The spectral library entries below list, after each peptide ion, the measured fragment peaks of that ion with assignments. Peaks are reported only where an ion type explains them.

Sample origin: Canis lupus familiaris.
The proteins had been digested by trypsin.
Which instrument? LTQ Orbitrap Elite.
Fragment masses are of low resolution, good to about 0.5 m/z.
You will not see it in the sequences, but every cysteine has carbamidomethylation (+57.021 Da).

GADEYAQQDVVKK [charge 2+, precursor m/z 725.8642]
244.18 ... 90 = b3;
275.17 ... 179 = y2;
373.15 ... 220 = b4;
374.26 ... 195 = y3;
473.39 ... 235 = y4;
540.00 ... 275 = y9^2;
588.34 ... 322 = y5;
662.08 ... 731 = y11^2;
699.38 ... 190 = y6-NH3;
717.23 ... 399 = precursor-H2O^2;
735.22 ... 95 = b7;
844.49 ... 732 = y7;
845.46 ... 122 = y7+i;
863.43 ... 162 = b8;
898.54 ... 120 = y8-NH3;
915.54 ... 1000 = y8;
916.59 ... 532 = y8+i;
1077.48 ... 121 = b10;
1078.61 ... 704 = y9;
1079.59 ... 231 = y9+i;
1176.53 ... 291 = b11;
1322.63 ... 125 = y11;
1323.47 ... 94 = y11+i
Assignment confidence: 0.99

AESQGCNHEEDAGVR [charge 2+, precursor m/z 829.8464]
402.28 ... 532 = y4;
403.26 ... 162 = y4+i;
517.36 ... 181 = y5;
646.41 ... 256 = y6;
729.97 ... 1000 = y13^2;
775.49 ... 458 = y7;
776.34 ... 160 = y7+i;
794.43 ... 265 = y14^2;
821.01 ... 377 = precursor-H2O^2;
884.52 ... 140 = b8;
912.44 ... 330 = y8;
913.54 ... 126 = y8+i;
1026.54 ... 157 = y9;
1027.63 ... 113 = y9+i;
1142.55 ... 273 = b10;
1239.50 ... 151 = b11-H2O;
1240.53 ... 168 = b11-NH3;
1241.51 ... 161 = b11-NH3+i;
1243.59 ... 249 = y11;
1257.56 ... 943 = b11;
1258.51 ... 375 = b11+i;
1484.63 ... 103 = b14
Assignment confidence: 0.99